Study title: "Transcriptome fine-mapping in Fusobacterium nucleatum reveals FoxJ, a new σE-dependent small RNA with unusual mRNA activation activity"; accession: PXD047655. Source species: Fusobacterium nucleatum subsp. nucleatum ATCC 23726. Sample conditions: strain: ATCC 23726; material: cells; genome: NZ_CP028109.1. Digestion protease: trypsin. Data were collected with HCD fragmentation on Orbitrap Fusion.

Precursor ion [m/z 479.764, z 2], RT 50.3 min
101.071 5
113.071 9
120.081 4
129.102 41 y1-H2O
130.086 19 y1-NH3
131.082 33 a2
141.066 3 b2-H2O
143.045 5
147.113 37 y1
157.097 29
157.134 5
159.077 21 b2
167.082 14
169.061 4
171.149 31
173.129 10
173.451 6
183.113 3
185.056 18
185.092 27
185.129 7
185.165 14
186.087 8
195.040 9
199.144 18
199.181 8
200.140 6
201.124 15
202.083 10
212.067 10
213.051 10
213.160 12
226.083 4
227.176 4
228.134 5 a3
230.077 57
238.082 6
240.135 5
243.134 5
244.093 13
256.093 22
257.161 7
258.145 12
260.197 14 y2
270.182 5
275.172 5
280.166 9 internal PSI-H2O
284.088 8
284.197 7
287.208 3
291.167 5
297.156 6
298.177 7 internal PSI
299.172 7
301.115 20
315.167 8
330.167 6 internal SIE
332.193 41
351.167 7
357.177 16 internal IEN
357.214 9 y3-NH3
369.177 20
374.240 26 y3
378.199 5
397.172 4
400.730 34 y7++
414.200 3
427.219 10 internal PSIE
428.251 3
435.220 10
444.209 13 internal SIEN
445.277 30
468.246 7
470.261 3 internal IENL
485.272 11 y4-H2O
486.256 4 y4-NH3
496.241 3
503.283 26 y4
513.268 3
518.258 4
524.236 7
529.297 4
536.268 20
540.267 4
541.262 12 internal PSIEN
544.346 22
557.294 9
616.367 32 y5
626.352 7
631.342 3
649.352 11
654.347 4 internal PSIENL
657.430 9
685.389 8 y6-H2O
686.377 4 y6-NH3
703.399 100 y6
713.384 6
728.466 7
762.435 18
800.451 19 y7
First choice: ASPSIENLK
Probability: 0.99
Other candidates: none found
PTMs: none | Monoisotopic mass: 957.5131 Da | Share of listed intensity explained: 41% | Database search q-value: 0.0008 | Protein's organism: Fusobacterium nucleatum
Probably co-isolated: DNALVIGQK, charge 2, m/z 479.27; its peaks: 230.077 = b2 | 275.172 = y2 | 301.115 = b3 | 332.193 = y3 | 414.200 = b4 | 445.277 = y4 | 513.268 = b5 | 544.346 = y5 | 626.352 = b6 | 657.430 = y6 | 728.466 = y7